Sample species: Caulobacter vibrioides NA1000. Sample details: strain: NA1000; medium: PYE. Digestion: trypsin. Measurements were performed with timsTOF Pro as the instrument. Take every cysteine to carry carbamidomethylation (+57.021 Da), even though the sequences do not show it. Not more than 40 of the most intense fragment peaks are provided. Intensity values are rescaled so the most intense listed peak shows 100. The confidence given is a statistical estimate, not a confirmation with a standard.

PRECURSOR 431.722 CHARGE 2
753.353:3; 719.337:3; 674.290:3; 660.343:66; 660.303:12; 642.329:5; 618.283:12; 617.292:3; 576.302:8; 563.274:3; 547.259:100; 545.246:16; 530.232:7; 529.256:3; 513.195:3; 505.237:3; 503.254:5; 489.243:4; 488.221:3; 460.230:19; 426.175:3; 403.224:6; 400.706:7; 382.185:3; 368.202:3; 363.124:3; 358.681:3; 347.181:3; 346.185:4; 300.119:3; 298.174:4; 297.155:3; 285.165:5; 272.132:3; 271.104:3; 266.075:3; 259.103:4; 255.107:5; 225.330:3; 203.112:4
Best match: TTLSGGGNR
Reliability: 0.99
Modifications: none; Calculated monoisotopic mass: 861.4304 Da; Explained intensity: 62%; Bonds covered: 4 of 8; Protein match: TonB-dependent outer membrane receptor (CCNA_02106, A0A0H3C874); Location: 183-191; Order taken from the database: G7-R9
Ions assigned: 346.185 [y3], 460.230 [y5], 547.259 [y6], 660.343 [y7], 403.224 [b4], 272.132 [y2-17], 529.256 [y6-18], 530.232 [y6-17], 642.329 [y7-18], 298.174 [b3-18], 259.103 [int. SGGG]